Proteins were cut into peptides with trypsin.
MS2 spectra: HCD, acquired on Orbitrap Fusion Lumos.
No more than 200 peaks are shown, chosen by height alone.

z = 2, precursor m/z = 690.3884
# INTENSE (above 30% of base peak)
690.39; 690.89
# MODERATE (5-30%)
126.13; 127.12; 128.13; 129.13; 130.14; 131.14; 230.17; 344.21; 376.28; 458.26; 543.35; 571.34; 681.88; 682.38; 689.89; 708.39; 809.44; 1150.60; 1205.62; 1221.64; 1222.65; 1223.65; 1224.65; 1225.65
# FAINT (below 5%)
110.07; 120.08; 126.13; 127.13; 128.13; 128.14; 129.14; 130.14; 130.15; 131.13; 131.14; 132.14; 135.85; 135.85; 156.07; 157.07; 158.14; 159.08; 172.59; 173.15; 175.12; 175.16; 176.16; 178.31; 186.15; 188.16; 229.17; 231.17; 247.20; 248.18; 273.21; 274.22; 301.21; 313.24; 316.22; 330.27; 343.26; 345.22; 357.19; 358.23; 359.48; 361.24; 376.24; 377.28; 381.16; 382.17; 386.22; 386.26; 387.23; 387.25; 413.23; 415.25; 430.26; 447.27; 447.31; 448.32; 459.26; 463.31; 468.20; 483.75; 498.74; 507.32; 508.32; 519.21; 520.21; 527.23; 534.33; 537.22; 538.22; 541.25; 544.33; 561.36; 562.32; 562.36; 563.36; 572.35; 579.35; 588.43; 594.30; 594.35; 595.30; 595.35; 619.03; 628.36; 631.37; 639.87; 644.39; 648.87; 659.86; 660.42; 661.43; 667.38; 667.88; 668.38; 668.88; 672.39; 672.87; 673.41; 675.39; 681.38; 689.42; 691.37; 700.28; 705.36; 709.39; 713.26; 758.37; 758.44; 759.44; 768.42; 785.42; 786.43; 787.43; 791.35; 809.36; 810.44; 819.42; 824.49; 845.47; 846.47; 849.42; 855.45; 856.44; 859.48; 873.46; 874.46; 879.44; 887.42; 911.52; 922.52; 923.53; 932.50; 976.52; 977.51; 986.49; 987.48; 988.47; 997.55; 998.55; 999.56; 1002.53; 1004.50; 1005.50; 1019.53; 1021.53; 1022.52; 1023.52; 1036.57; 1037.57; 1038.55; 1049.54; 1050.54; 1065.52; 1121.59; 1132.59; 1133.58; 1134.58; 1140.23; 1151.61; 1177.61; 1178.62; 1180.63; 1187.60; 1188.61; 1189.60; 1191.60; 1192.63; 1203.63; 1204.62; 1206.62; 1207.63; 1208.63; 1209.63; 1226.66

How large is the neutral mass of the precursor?
1378.762 Da [(m/z − 1.00728) × 2].

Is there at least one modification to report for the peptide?
Yes, record a TMT 6/10/11-plex tag on the N-terminus and a TMT 6/10/11-plex tag on K8.

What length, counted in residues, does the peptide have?
8 amino acid residues.

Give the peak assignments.
| m/z | ion |
|---|---|
| 126.13 | tag reporter |
| 126.13 | tag reporter |
| 127.12 | tag reporter |
| 127.13 | tag reporter |
| 128.13 | tag reporter |
| 128.13 | tag reporter |
| 128.14 | tag reporter |
| 129.13 | tag reporter |
| 129.14 | tag reporter |
| 130.14 | tag reporter |
| 130.14 | tag reporter |
| 130.15 | tag reporter |
| 131.13 | tag reporter |
| 131.14 | tag reporter |
| 131.14 | tag reporter |
| 132.14 | tag reporter M+1 |
| 230.17 | tag ion |
| 231.17 | tag ion M+1 |
| 316.22 | a1 |
| 344.21 | b1 |
| 345.22 | b1 M+1 |
| 376.28 | y1 |
| 377.28 | y1 M+1 |
| 430.26 | a2 |
| 458.26 | b2 |
| 459.26 | b2 M+1 |
| 507.32 | y2 |
| 508.32 | y2 M+1 |
| 543.35 | a3 |
| 571.34 | b3 |
| 572.35 | b3 M+1 |
| 594.35 | y3 |
| 595.35 | y3 M+1 |
| 644.39 | a4 |
| 672.39 | b4 |
| 681.38 | parent-18(2+) |
| 681.88 | parent-17(2+) |
| 682.38 | parent-17(2+) M+1 |
| 690.39 | parent(2+) |
| 690.89 | parent(2+) M+1 |
| 708.39 | y4 |
| 709.39 | y4 M+1 |
| 758.44 | a5 |
| 759.44 | a5 M+1 |
| 768.42 | b5-18 |
| 786.43 | b5 |
| 787.43 | b5 M+1 |
| 809.44 | y5 |
| 810.44 | y5 M+1 |
| 845.47 | a6 |
| 846.47 | a6 M+1 |
| 855.45 | b6-18 |
| 856.44 | b6-17 |
| 873.46 | b6 |
| 874.46 | b6 M+1 |
| 922.52 | y6 |
| 923.53 | y6 M+1 |
| 976.52 | a7 |
| 986.49 | b7-18 |
| 987.48 | b7-17 |
| 1004.50 | b7 |
| 1005.50 | b7 M+1 |
| 1019.53 | y7-17 |
| 1036.57 | y7 |
| 1037.57 | y7 M+1 |

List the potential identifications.
[+229.1629]-NNLTNSMK[+229.1629] 0.99

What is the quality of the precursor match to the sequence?
The m/z calculates to 690.3895, so the error is -1.6 ppm.

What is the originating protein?
Dihydrolipoyl dehydrogenase 1, chloroplastic (LPD1, A8MS68), residues 181 to 188 (not unique: other genes encoding it, 6).

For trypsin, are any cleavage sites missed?
The peptide contains none.

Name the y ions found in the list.
y1, y2, y3, y4, y5, y6 and y7.